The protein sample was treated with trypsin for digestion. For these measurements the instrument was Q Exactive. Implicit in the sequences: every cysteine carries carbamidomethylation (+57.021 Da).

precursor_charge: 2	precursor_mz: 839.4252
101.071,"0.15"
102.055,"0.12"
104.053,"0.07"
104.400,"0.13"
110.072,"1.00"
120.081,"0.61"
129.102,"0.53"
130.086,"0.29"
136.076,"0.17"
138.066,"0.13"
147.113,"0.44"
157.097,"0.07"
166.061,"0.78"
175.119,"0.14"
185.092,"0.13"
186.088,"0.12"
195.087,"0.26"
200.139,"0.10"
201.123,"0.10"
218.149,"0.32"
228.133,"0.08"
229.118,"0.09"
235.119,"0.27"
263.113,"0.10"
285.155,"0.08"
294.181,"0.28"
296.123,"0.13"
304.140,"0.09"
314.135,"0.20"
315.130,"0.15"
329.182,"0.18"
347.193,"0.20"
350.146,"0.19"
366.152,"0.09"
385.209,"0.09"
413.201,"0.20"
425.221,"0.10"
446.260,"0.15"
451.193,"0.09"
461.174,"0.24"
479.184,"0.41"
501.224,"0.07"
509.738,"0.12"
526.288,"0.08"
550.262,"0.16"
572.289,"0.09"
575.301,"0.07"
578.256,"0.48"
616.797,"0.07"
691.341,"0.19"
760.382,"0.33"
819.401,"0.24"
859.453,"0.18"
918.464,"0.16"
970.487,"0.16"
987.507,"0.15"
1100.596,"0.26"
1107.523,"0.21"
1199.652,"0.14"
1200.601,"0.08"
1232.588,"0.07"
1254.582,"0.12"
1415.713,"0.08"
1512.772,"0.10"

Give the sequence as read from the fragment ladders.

The precursor has m/z 839.4252 and charge 2+, which gives a neutral mass of 1676.836 Da.

The y ions, taken from the C-terminus, build up from water plus a proton (19.018):
y1 147.113: +128.095 = K
y2 218.149: +71.036 = A
y3 347.193: +129.044 = E
y4 446.260: +99.067 = V
y5 575.301: +129.041 = E
y7 760.382: +185.081 = maybe A + N, or G + Q; order not shown
y8 859.453: +99.071 = V
y9 987.507: +128.054 = Q
y10 1100.596: +113.089 = L/I
y11 1199.652: +99.056 = V
y ion 1512.772: +313.120 = a gap (residues unknown)
Step from the last y ion to MH+: 165.07 = H with the terminal +27.99

The b series is read from the N-terminus and starts from a proton (1.007):
b1 166.061: +165.054 = H with the terminal +27.99
b2 263.113: +97.052 = P
b3 350.146: +87.033 = S
b4 479.184: +129.038 = E
b5 578.256: +99.072 = V
b6 691.341: +113.085 = L/I
b7 819.401: +128.060 = Q
b8 918.464: +99.063 = V
b ion 1232.588: +314.124 = maybe Q + W; order not shown

These steps get as far as [Formyl]-HPSEVLQV(185.081 Da)EVEAK, leaving the gaps open. Read L as L or I.

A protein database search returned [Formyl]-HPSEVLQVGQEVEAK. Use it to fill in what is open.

Gap 185.081 -> GQ (185.080)
The whole peptide comes to 1676.837 Da, against 1676.836 measured.

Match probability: 90%
Fragment annotation: 110.072 = Imm-H; 166.061 = b1; 129.102 = y1-H2O; 578.256 = b5; 147.113 = y1; 479.184 = b4; 760.382 = y7; 218.149 = y2; 130.086 = y1-NH3; 235.119 = a2; 1100.596 = y10; 819.401 = b7; 461.174 = b4-H2O; 314.135 = PSE internal; 347.193 = y3; 413.201 = PSEV internal; 350.146 = b3; 691.341 = b6; 329.182 = y3-H2O; 859.453 = y8; 918.464 = b8; 970.487 = y9-NH3; 550.262 = a5; 101.071 = Imm-Q; 315.130 = GQE internal; 987.507 = y9; 446.260 = y4; 1199.652 = y11; 185.092 = PS internal; 138.066 = a1; 296.123 = PSE-H2O internal; 102.055 = Imm-E; 186.088 = GQ internal; 200.139 = y2-H2O; 263.113 = b2; 201.123 = y2-NH3; 1512.772 = y14; 229.118 = EV internal; 451.193 = a4; 285.155 = QVG internal; 526.288 = PSEVL internal; 228.133 = QV internal; 157.097 = VG internal; 1232.588 = b11; 616.797 = b11^2+; 575.301 = y5